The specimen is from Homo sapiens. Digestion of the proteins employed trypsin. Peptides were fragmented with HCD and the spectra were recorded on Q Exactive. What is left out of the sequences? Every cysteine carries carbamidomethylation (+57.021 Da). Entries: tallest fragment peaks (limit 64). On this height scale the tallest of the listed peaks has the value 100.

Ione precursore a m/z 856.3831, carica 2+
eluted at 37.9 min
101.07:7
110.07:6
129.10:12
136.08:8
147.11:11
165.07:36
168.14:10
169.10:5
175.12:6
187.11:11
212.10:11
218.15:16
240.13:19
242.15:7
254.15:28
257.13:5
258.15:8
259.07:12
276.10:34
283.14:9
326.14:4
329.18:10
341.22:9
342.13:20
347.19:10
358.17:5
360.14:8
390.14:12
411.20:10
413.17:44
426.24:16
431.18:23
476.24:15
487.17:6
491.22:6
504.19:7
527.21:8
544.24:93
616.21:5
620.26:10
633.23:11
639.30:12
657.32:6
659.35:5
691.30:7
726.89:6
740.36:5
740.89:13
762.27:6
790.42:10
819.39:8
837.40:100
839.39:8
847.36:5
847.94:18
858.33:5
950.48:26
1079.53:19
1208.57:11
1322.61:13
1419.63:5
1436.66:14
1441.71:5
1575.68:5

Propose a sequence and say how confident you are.
M[Oxidation]QNNEELPTYEEAK, 99%

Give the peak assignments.
837.40 = y7 | 276.10 = b2 | 950.48 = y8 | 1079.53 = y9 | 218.15 = y2 | 476.24 = y4 | 1436.66 = y12 | 1322.61 = y11 | 390.14 = b3 | 639.30 = y5 | 259.07 = b2-17 | 129.10 = y1-18 | 1208.57 = y10 | 147.11 = y1 | 212.10 = b2-64 | 633.23 = b5 | 620.26 = int(PTYEE) | 347.19 = y3 | 329.18 = y3-18 | 819.39 = y7-18 | 136.08 = immonium Y | 504.19 = b4 | 691.30 = int(PTYEEA) | 101.07 = immonium Q | 762.27 = b6 | 491.22 = int(PTYE) | 740.36 = y6 | 858.33 = b7-17 | 616.21 = b5-17 | 1419.63 = y12-17

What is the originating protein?
Angiomotin (AMOT, Q4VCS5), residues 100 to 113.